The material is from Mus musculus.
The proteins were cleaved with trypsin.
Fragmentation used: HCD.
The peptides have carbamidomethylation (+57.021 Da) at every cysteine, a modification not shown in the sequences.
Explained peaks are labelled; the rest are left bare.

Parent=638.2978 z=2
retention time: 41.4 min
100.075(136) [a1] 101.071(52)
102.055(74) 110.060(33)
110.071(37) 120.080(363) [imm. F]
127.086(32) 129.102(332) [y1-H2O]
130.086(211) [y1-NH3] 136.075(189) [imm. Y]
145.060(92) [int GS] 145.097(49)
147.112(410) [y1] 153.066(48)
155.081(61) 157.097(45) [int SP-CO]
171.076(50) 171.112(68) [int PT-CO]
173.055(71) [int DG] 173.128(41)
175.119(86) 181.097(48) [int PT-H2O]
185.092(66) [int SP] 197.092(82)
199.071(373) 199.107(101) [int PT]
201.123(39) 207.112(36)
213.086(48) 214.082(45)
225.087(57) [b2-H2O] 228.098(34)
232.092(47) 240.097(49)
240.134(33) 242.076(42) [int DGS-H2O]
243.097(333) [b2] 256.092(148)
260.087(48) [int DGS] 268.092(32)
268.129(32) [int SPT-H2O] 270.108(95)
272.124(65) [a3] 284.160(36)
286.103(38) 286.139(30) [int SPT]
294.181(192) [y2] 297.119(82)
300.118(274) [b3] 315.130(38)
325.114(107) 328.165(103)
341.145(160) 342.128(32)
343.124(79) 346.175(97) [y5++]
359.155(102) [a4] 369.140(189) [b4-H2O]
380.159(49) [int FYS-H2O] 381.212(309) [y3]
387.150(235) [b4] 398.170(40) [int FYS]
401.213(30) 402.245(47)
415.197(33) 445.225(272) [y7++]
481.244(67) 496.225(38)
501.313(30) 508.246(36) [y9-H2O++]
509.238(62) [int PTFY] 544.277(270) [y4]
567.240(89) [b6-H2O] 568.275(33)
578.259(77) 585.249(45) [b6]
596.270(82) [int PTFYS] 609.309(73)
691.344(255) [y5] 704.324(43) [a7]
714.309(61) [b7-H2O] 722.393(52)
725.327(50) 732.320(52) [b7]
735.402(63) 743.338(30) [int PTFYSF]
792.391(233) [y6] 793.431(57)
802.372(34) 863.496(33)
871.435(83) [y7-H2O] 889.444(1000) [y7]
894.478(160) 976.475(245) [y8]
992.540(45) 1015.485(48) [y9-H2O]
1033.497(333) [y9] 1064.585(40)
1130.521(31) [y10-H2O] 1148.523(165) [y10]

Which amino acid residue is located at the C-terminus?
Residue: lysine (K).

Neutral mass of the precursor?
First m/z − 1.00728, then × 2: 1274.581 Da.

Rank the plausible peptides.
1) [+26.0157]-TDGSPTFYSFK, 85%
2) another sequence or form, 15%

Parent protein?
Kininogen-1 (Kng1, O08677), residues 65 to 75.